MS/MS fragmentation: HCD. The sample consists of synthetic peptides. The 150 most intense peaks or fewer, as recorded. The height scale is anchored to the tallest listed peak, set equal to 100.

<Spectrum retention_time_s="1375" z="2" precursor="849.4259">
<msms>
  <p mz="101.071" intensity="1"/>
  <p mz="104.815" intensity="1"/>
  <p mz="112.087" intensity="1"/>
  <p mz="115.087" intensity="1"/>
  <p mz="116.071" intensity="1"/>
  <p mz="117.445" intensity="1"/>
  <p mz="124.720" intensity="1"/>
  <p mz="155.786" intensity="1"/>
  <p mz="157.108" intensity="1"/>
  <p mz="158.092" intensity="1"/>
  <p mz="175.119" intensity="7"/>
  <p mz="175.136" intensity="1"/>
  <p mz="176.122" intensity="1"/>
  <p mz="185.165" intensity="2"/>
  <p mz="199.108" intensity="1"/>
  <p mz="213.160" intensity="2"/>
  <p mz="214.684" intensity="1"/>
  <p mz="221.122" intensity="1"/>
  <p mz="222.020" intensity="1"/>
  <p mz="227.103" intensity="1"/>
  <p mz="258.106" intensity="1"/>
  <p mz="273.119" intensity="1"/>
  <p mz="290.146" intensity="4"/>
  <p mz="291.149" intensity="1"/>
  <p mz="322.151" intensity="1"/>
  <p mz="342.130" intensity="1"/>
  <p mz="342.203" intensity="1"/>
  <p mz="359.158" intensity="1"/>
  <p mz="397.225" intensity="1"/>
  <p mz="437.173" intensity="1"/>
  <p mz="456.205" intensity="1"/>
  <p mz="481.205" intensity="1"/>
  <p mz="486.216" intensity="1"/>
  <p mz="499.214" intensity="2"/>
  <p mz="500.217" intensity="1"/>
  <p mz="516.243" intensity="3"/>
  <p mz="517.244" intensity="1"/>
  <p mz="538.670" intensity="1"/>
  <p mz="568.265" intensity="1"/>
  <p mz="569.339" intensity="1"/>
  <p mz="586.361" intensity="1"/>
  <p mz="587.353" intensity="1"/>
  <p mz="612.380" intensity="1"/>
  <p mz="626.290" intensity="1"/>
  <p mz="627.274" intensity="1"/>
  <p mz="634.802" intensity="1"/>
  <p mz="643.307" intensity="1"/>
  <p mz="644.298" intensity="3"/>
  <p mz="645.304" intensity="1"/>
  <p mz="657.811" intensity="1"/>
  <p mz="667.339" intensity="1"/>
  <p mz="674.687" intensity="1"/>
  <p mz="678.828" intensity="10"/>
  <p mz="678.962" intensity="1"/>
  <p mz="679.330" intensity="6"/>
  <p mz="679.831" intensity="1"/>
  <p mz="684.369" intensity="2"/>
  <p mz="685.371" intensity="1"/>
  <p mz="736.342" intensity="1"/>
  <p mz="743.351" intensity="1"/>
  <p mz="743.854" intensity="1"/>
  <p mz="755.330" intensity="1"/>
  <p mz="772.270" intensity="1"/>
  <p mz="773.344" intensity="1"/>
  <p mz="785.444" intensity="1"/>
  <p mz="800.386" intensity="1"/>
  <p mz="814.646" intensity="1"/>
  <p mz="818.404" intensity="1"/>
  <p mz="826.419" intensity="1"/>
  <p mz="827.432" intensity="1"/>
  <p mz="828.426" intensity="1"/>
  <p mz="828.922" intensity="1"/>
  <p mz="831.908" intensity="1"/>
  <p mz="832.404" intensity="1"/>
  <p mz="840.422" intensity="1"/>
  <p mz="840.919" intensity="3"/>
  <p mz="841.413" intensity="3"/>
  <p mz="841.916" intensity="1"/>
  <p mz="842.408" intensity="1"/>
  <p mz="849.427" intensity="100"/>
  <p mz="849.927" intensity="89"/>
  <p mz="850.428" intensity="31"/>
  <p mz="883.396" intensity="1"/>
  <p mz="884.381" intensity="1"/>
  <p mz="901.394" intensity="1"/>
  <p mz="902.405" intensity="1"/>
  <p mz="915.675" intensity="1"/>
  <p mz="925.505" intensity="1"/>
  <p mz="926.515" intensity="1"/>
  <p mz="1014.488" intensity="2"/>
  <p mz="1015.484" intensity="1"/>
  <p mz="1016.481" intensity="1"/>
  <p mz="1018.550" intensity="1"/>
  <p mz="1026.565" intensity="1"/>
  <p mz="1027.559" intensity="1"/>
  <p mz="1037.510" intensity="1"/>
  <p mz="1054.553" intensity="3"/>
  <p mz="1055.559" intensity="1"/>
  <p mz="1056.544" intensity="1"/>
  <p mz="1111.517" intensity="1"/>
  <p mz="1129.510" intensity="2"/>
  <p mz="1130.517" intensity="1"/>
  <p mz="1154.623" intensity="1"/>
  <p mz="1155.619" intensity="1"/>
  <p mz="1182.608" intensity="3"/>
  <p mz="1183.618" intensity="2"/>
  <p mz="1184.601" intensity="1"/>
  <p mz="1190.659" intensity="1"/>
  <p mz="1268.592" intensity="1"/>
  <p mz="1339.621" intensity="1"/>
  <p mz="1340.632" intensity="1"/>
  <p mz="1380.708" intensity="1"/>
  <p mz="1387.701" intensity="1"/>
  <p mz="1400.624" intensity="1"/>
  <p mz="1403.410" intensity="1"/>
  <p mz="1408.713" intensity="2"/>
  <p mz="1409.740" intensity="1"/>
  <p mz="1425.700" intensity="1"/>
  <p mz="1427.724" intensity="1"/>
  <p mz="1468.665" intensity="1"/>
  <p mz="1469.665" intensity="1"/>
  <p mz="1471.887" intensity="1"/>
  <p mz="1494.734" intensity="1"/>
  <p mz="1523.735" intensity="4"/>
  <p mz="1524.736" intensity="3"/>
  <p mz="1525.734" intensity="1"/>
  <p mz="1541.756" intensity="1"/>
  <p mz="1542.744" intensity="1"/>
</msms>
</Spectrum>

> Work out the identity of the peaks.
y1: 175.119
y2: 290.146
y4: 516.243
y5: 644.298
y6: 773.344
y7: 901.394
y8: 1014.488
y9: 1129.510
y10++: 643.307
y11++: 678.828
y12++: 743.351
b2: 213.160
b3: 342.203
b5: 569.339
b6: 684.369
b8: 925.505
b9: 1054.553
b10: 1182.608
b12: 1408.713
b13: 1523.735
y1-H2O: 157.108
y1-NH3: 158.092
y2-NH3: 273.119
y4-NH3: 499.214
y5-H2O: 626.290
y5-NH3: 627.274
y6-H2O: 755.330
y7-H2O: 883.396
y7-NH3: 884.381
y9-H2O: 1111.517
y10-NH3: 1268.592
y10-NH3++: 634.802
y11-NH3: 1339.621
y12-NH3: 1468.665
b6-NH3: 667.339
b9-NH3: 1037.510
a2: 185.165
a10: 1154.623
a12: 1380.708
precursor-H2O++: 840.422
precursor-NH3++: 840.919
precursor++: 849.427
int. PE-CO: 199.108
int. PE: 227.103
int. QE: 258.106
int. PED: 342.130
int. DIQE: 486.216
immonium Q: 101.071
immonium R-NH3: 112.087
y1 isotope: 176.122
y2 isotope: 291.149
y4-NH3 isotope: 500.217
y4 isotope: 517.244
y5 isotope: 645.304
y11++ isotope: 679.330
y11++ 2nd isotope: 679.831
b6 isotope: 685.371
y12++ isotope: 743.854
precursor-NH3++ isotope: 841.413
precursor-NH3++ 2nd isotope: 841.916
precursor++ isotope: 849.927
precursor++ 2nd isotope: 850.428
y7 isotope: 902.405
b8 isotope: 926.515
y8 isotope: 1015.484
y8 2nd isotope: 1016.481
b9 isotope: 1055.559
y9 isotope: 1130.517
a10 isotope: 1155.619
b10 isotope: 1183.618
y11-NH3 isotope: 1340.632
y12-NH3 isotope: 1469.665
b13 isotope: 1524.736
b13 2nd isotope: 1525.734

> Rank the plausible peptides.
VLEARDIQEQPEDR (prob. 0.99)

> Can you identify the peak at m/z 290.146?
It is y2 at m/z 290.146: the last 2 residues (DR), charge 1+.

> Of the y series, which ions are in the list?
y1, y2, y4, y5, y6, y7, y8, y9, y10, y11 and y12.

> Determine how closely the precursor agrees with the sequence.
The calculated m/z equals 849.4263; accordingly, the error equals -0.5 ppm.